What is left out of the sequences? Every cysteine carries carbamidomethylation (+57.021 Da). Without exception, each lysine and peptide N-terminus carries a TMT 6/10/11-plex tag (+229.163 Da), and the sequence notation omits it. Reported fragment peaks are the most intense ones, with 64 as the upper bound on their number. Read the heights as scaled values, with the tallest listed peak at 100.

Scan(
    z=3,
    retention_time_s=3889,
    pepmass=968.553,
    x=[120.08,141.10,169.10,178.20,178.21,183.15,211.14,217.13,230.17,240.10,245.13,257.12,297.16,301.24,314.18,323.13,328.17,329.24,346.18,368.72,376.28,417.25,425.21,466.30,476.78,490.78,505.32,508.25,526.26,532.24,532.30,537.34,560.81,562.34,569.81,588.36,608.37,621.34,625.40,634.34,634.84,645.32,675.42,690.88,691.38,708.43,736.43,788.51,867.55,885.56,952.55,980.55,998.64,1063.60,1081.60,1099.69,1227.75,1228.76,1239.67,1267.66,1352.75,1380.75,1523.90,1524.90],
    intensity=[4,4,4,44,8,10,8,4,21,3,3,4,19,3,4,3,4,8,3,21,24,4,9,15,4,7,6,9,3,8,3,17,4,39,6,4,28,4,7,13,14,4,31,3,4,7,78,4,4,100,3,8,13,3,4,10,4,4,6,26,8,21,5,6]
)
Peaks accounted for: {"y1 +K": 376.28, "y2 +E": 505.32, "y3 +G": 562.34, "y4 +L": 675.42, "y5 +I": 788.51, "y6 +P": 885.56, "y7 +L": 998.64, "y8 +T": 1099.69, "y9 +Q": 1227.75, "y12 +PAQ": 1523.90, "b1 +V": 329.24, "b2 +H": 466.30, "b3 +A": 537.34, "b4 +A": 608.37, "b5 +Q": 736.43, "b5 2+": 368.72, "b6 2+ +P": 417.25, "b7 +F": 980.55, "b7 2+": 490.78, "b8 +T": 1081.60, "b9 2+ +G": 569.81, "b10 +E": 1267.66, "b10 2+": 634.34, "b11 +L": 1380.75, "b11 2+": 690.88, "y6-H2O": 867.55, "b8-H2O": 1063.60, "b8-H2O 2+": 532.30, "b9-H2O 2+": 560.81, "a1": 301.24, "a5": 708.43, "a7": 952.55, "a10": 1239.67, "a11": 1352.75, "int PA-CO": 141.10, "int PA": 169.10, "int LP-CO": 183.15, "int LP": 211.14, "int PF-CO": 217.13, "int PF": 245.13, "int QQ": 257.12, "int AQP": 297.16, "int PFT-H2O": 328.17, "int PFT": 346.18, "int PAQQ": 425.21, "int PAQQT": 526.26, "int PFTGE": 532.24, "int PFTGEL": 645.32, "imm F": 120.08, "tag ion": 230.17, "b10 2+ iso1": 634.84, "b11 2+ iso1": 691.38, "y9 iso1": 1228.76, "y12 iso1": 1524.90}
Peptide matches:
* VHAAQPFTGELPAQQTLPILGEK - very strong, 99%
Mods: only the fixed ones | Formula: C127[13C]8H217N31[15N]2O37 | Intensity explained: 88% | Backbone bonds with an ion: 20 of 22 | Protein's organism: Mus musculus | Precursor neutral mass: 2902.637 Da

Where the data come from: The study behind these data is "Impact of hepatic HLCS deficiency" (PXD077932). The analysed material came from Mus musculus. Sample details: run type: fraction series; material: liver; genotype: Hlcs floxed; time: 24 h fasted; tmt mix: eGFP-injected control and iCre-injected Hlcs liver knockout; fraction: 9. Proteins were digested with trypsin. Instrument: Orbitrap Fusion Lumos; fragmentation: HCD.